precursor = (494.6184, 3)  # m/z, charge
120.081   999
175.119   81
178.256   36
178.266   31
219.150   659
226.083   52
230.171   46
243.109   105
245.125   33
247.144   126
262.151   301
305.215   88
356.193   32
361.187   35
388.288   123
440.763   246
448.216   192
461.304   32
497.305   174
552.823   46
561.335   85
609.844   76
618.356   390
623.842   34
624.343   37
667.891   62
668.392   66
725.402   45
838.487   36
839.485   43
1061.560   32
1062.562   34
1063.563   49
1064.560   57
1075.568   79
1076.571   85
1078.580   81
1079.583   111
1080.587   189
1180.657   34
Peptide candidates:
1. FVNQLK[TMTpro]GESR, probability 99%
Elemental formula: C59[13C]7H109N17[15N]2O19
Calculated monoisotopic mass: 1480.8323 Da
Precursor mass error: +0.7 ppm
Explained intensity: 75%
Protein: MICOS complex subunit Mic60 (Immt, Q8CAQ8)
Protein positions: 708-717
Organism: Mus musculus
Observed mass: 1480.833 Da
Order not fixed by the main ion series: G7-E8
Annotated peaks: [(175.119, "y1"), (262.151, "y2"), (448.216, "y4"), (440.763, "y5++"), (497.305, "y6++"), (561.335, "y7++"), (618.356, "y8++"), (667.891, "y9++"), (247.144, "b2"), (361.187, "b3"), (245.125, "y2-NH3"), (552.823, "y7-NH3++"), (609.844, "y8-NH3++"), (219.150, "a2"), (243.109, "NQ internal"), (356.193, "NQL internal"), (120.081, "imm F"), (305.215, "whole tag"), (668.392, "y9++ isotope")]

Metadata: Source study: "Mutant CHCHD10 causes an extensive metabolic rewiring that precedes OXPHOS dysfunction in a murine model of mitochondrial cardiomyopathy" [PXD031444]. Source species: Mus musculus. Sample conditions: material: heart. The digestion used trypsin. Spectra from Orbitrap Fusion Lumos, fragmentation method HCD.